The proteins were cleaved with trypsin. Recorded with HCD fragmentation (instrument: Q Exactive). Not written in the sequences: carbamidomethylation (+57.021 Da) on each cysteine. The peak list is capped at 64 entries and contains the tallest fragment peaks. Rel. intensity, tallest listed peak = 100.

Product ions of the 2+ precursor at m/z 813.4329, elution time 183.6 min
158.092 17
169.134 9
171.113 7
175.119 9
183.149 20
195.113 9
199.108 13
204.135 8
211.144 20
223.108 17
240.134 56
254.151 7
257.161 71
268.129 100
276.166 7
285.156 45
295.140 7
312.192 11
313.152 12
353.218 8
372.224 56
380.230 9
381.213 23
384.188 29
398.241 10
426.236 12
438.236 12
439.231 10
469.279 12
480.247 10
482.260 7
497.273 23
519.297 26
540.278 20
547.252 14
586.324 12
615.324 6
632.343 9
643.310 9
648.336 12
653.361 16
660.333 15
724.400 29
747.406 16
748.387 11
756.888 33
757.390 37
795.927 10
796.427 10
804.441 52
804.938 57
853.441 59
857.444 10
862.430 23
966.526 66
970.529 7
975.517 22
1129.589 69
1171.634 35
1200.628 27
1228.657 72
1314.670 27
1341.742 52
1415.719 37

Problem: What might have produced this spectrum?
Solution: {"LPTNAYIEALTYTR": "very strong, 99%"}

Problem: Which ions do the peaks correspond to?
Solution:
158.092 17 y1-NH3
169.134 9 ?
171.113 7 ?
175.119 9 y1
183.149 20 a2
195.113 9 ?
199.108 13 ?
204.135 8 ?
211.144 20 b2
223.108 17 ?
240.134 56 ?
254.151 7 ?
257.161 71 ?
268.129 100 ?
276.166 7 y2
285.156 45 ?
295.140 7 int PTN-H2O
312.192 11 b3
313.152 12 int PTN
353.218 8 ?
372.224 56 ?
380.230 9 ?
381.213 23 ?
384.188 29 int PTNA
398.241 10 a4
426.236 12 b4
438.236 12 ?
439.231 10 y3
469.279 12 a5
480.247 10 b5-NH3
482.260 7 ?
497.273 23 b5
519.297 26 ?
540.278 20 y4
547.252 14 int PTNAY
586.324 12 ?
615.324 6 ?
632.343 9 a6
643.310 9 b6-NH3
648.336 12 ?
653.361 16 y5
660.333 15 b6
724.400 29 y6
747.406 16 ?
748.387 11 ?
756.888 33 y13++
757.390 37 y13++ M+1
795.927 10 ?
796.427 10 ?
804.441 52 ?
804.938 57 ?
853.441 59 y7
857.444 10 ?
862.430 23 ?
966.526 66 y8
970.529 7 ?
975.517 22 ?
1129.589 69 y9
1171.634 35 ?
1200.628 27 y10
1228.657 72 ?
1314.670 27 y11
1341.742 52 ?
1415.719 37 y12

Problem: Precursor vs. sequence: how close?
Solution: Error in ppm: +3.2 (calculated m/z 813.4303).

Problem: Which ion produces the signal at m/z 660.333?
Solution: The ion b6 gives the peak at m/z 660.333; it corresponds to the first 6 residues (LPTNAY), charge 1+.

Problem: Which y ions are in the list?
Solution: y1, y2, y3, y4, y5, y6, y7, y8, y9, y10, y11, y12 and y13.